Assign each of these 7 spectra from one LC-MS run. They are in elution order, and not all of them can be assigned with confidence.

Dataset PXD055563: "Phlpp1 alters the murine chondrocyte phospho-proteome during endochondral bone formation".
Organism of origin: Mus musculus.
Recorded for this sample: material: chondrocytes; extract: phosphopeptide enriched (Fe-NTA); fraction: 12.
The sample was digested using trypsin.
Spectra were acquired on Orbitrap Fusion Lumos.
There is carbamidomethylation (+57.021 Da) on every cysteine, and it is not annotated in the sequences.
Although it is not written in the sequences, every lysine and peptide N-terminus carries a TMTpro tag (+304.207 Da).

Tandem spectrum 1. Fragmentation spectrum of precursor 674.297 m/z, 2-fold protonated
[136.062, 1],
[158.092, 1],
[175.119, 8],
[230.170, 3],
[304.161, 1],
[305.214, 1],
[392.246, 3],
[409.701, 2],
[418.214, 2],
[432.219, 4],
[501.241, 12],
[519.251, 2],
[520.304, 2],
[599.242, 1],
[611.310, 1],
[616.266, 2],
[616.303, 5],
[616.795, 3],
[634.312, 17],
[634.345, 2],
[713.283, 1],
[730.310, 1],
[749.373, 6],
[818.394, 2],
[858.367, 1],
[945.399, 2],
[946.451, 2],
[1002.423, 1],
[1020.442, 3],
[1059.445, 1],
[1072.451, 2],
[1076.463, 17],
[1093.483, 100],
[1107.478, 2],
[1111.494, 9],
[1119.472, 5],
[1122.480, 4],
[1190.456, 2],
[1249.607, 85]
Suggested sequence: SQNDS[Phospho]QER - highly likely
Monoisotopic mass: 1346.5788 Da | Backbone bonds with an ion: 7 of 7 | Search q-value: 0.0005
Peak assignments: 175.12 -> y1; 304.16 -> y2; 432.22 -> y3; 392.25 -> b1; 520.30 -> b2; 634.35 -> b3; 749.37 -> b4; 158.09 -> y1-NH3; 501.24 -> y4-H3PO4; 616.27 -> y5-H3PO4; 730.31 -> y6-H3PO4; 858.37 -> y7-H3PO4; 818.39 -> b5-H3PO4; 946.45 -> b6-H3PO4; 305.21 -> tag ion

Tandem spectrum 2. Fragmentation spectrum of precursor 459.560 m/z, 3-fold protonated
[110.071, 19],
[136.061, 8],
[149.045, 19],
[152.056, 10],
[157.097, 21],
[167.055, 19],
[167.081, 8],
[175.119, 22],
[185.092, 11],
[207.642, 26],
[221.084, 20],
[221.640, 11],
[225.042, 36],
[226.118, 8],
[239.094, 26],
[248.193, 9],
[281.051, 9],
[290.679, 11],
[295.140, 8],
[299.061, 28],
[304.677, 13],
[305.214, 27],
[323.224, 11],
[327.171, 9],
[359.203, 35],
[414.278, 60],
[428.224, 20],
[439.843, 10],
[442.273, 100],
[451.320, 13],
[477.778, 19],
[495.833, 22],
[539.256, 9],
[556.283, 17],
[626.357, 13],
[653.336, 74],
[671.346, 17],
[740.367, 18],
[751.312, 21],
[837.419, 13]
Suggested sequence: HPSPQS[Phospho]PSR - almost certain
Monoisotopic mass: 1375.6570 Da | Backbone bonds with an ion: 4 of 8
Peak assignments: 175.12 -> y1; 359.20 -> y3; 751.31 -> y6; 442.27 -> b1; 221.64 -> b1++; 626.36 -> b3; 428.22 -> y4-H3PO4; 556.28 -> y5-H3PO4; 653.34 -> y6-H3PO4; 327.17 -> y6-H3PO4++; 740.37 -> y7-H3PO4; 837.42 -> y8-H3PO4; 304.68 -> b3-H2O++; 414.28 -> a1; 157.10 -> internal PS-CO; 167.08 -> internal PS-H2O; 185.09 -> internal PS; 226.12 -> internal PQ; 110.07 -> imm H; 305.21 -> tag ion

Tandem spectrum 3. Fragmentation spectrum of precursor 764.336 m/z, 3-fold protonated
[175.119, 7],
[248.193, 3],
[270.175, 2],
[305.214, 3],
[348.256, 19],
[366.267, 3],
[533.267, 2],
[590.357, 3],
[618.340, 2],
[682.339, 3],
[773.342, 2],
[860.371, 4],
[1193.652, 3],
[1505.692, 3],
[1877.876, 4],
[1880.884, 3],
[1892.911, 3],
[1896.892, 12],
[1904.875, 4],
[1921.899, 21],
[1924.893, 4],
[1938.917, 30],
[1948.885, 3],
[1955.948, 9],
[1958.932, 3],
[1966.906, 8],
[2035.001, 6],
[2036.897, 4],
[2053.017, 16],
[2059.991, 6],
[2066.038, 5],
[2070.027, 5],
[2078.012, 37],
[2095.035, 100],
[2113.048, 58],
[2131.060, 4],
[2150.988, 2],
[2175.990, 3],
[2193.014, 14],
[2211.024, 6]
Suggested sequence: ERHPS[Phospho]WRS[Phospho]EETQER - highly likely or ERHPS[Phospho]WRSEET[Phospho]QER - less likely
Too few site-determining ions to place the modification firmly.
Monoisotopic mass: 2289.9854 Da | Backbone bonds with an ion: 3 of 13 | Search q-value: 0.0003
Peak assignments, taking the likeliest candidate: 175.12 -> y1; 533.27 -> y4; 590.36 -> b2; 773.34 -> y6-H2O; 860.37 -> y7-H3PO4; 618.34 -> b7-H3PO4++; 305.21 -> tag ion

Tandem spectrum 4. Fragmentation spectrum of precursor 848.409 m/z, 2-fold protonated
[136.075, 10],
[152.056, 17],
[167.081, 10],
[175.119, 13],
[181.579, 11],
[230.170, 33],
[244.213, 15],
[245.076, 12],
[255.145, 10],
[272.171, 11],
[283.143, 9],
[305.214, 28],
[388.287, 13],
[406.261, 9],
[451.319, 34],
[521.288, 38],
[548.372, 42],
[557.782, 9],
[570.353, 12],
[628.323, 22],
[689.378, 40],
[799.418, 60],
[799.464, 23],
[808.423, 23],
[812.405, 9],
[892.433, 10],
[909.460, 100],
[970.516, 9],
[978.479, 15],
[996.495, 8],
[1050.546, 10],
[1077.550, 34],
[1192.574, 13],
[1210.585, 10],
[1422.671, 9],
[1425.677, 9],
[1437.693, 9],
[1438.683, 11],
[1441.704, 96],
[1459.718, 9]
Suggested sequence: TDVS[Phospho]PPSPQMPR - almost certain
Monoisotopic mass: 1694.8024 Da | Backbone bonds with an ion: 7 of 11
Peak assignments: 175.12 -> y1; 272.17 -> y2; 628.32 -> y5; 812.41 -> y7; 909.46 -> y8; 406.26 -> b1; 521.29 -> b2; 255.15 -> y2-NH3; 892.43 -> y8-NH3; 978.48 -> y9-H3PO4; 1077.55 -> y10-H3PO4; 1192.57 -> y11-H3PO4; 689.38 -> b4-H3PO4; 970.52 -> b7-H3PO4; 799.42 -> p-H3PO4++; 305.21 -> tag ion

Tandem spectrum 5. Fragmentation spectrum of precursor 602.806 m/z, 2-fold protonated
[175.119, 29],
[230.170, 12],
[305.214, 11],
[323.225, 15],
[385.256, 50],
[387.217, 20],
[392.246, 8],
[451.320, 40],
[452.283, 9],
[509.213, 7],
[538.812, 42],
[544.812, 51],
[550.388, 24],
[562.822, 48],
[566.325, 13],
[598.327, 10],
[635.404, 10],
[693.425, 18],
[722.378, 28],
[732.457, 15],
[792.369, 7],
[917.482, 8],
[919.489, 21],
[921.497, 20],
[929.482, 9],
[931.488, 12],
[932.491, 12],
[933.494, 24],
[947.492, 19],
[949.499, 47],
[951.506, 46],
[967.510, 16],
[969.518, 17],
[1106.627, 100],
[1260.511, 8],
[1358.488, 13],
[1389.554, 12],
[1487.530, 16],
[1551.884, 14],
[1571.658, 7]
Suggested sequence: FGGSS[Phospho]PLR - highly likely or FGGS[Phospho]SPLR - less likely
Too few site-determining ions to place the modification firmly.
Monoisotopic mass: 1203.5974 Da | Backbone bonds with an ion: 4 of 7 | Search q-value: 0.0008
Peak assignments, taking the likeliest candidate: 175.12 -> y1; 385.26 -> y3; 452.28 -> b1; 566.33 -> b3; 598.33 -> y6-H3PO4; 722.38 -> b5-H3PO4; 305.21 -> tag ion

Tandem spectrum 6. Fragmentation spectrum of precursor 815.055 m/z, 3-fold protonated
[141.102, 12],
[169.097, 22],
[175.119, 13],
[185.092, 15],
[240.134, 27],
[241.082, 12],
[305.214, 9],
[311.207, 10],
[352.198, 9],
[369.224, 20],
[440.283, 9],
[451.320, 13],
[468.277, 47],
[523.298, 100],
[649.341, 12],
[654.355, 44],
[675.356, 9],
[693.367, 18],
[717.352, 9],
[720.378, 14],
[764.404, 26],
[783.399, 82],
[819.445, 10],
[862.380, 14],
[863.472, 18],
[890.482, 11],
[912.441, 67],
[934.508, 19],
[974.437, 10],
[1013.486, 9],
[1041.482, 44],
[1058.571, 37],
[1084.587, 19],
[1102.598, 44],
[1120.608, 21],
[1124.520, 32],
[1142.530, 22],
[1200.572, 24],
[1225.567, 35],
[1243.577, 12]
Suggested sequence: YWEEETTPAAVATS[Phospho]PGPPR - highly likely
Monoisotopic mass: 2442.1429 Da | Backbone bonds with an ion: 11 of 18 | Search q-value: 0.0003
Peak assignments: 175.12 -> y1; 369.22 -> y3; 523.30 -> y5; 862.38 -> y8; 1200.57 -> y12; 468.28 -> b1; 654.36 -> b2; 783.40 -> b3; 912.44 -> b4; 1041.48 -> b5; 1142.53 -> b6; 1243.58 -> b7; 352.20 -> y3-NH3; 693.37 -> y7-H3PO4; 764.40 -> y8-H3PO4; 863.47 -> y9-H3PO4; 934.51 -> y10-H3PO4; 1102.60 -> y12-H3PO4; 1124.52 -> b6-H2O; 1225.57 -> b7-H2O; 440.28 -> a1; 1013.49 -> a5; 141.10 -> internal PA-CO; 169.10 -> internal PA; 240.13 -> internal PAA; 305.21 -> tag ion

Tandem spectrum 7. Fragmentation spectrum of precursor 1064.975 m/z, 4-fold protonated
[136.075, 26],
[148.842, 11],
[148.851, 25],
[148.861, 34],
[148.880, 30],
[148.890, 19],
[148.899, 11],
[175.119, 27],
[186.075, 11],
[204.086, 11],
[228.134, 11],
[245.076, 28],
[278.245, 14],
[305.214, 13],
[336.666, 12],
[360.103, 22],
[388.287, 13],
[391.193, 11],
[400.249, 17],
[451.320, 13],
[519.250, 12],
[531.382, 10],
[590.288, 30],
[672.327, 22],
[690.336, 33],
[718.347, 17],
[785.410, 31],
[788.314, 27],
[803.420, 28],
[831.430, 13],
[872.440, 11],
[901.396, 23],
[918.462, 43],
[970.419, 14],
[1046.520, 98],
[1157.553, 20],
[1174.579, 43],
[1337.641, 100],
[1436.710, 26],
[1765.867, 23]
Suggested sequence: GGSS[Phospho]DLSDEDEDAEDSSANIITDLVYQGASLQAQTDR - about even or GGS[Phospho]SDLSDEDEDAEDSSANIITDLVYQGASLQAQTDR - about even
Too few site-determining ions to place the modification firmly.
Peak assignments, taking the likeliest candidate: 175.12 -> y1; 391.19 -> y3; 519.25 -> y4; 590.29 -> y5; 718.35 -> y6; 831.43 -> y7; 918.46 -> y8; 1046.52 -> y10; 1174.58 -> y11; 1337.64 -> y12; 1436.71 -> y13; 1765.87 -> y16; 788.31 -> b5; 901.40 -> b6; 1157.55 -> y11-NH3; 690.34 -> b5-H3PO4; 803.42 -> b6-H3PO4; 970.42 -> b7-H2O; 228.13 -> internal NI; 245.08 -> internal DE; 360.10 -> internal DED; 136.08 -> imm Y; 305.21 -> tag ion